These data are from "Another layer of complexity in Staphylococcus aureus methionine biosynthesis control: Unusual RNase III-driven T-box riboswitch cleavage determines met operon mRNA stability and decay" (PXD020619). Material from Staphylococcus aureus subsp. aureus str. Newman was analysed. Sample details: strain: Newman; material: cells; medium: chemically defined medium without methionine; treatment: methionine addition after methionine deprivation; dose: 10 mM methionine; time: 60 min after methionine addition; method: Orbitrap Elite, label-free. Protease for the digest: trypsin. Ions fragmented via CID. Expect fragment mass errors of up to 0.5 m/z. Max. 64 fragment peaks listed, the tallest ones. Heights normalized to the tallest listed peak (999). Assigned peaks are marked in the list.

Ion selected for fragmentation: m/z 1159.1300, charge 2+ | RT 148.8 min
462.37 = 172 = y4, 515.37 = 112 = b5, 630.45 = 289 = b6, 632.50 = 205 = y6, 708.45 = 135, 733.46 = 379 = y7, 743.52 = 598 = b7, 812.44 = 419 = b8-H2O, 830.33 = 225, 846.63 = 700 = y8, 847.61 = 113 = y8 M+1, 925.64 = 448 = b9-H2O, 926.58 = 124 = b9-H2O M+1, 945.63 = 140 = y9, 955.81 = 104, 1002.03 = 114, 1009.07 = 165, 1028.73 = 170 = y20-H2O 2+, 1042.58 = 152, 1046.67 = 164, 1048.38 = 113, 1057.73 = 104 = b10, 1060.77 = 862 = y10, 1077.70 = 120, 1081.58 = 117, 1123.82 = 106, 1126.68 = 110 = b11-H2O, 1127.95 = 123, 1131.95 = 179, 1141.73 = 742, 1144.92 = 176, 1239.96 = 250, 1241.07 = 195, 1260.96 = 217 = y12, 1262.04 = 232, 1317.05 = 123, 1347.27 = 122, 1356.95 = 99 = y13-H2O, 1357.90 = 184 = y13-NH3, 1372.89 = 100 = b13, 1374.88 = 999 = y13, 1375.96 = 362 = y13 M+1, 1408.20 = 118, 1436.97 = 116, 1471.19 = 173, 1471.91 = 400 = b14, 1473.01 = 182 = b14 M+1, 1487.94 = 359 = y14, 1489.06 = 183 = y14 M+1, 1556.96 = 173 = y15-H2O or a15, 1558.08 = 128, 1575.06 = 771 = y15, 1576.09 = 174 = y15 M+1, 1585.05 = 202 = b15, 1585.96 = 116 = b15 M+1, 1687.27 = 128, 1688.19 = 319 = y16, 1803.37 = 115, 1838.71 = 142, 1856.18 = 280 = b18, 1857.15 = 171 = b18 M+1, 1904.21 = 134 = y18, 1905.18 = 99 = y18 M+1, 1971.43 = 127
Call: (cam)-VSGITDLSINSIDVLTGLDTVK 85%
Error: +1.3 ppm
Matched intensity: 69%
From protein: Adenylosuccinate synthetase (purA, P65884)
Location: 320-341
Precursor neutral mass: 2316.245 Da
Residues the ladder does not order: V1-I4, S11-I12, G17-L18, D19-K22